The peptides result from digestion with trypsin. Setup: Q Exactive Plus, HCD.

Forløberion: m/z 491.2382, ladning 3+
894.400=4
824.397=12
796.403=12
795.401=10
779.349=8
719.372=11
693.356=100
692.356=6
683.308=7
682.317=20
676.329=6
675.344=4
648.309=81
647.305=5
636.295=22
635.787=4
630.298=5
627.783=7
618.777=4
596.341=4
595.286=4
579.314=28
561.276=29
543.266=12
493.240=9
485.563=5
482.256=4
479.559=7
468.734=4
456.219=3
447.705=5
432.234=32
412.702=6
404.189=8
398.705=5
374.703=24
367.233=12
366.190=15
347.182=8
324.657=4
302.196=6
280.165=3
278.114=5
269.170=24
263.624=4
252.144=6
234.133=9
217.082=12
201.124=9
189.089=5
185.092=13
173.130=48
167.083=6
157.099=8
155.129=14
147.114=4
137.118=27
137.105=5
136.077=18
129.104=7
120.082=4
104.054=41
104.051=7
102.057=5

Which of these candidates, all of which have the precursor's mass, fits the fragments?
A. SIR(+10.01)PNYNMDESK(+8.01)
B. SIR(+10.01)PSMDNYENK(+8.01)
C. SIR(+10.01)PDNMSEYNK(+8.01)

SIR(+10.01)PDNMSEYNK(+8.01), choice C. Matching b and y ions: 4 for A, 7 for B and 16 for C.

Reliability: very strong
What each peak is: 102.057 imm. E, 104.054 imm. M, 136.077 imm. Y, 137.118 y1-H2O, 155.129 y1, 173.130 a2, 189.089 SE-CO internal, 201.124 b2, 217.082 SE internal, 252.144 y2-NH3, 269.170 y2, 278.114 YN internal, 324.657 y5(2+), 347.182 b6(2+), 367.233 b3, 404.189 b7-NH3(2+), 412.702 b7(2+), 432.234 y3, 447.705 b8-NH3(2+), 456.219 b8(2+), 485.563 precursor-NH3(3+), 493.240 R(+10.01)PDN internal, 543.266 y4-H2O, 561.276 y4, 579.314 b5, 627.783 y10-NH3(2+), 630.298 y5-H2O, 636.295 y10(2+), 648.309 y5, 675.344 b6-H2O, 676.329 b6-NH3, 693.356 b6, 779.349 y6, 796.403 a7, 824.397 b7, 894.400 b8-NH3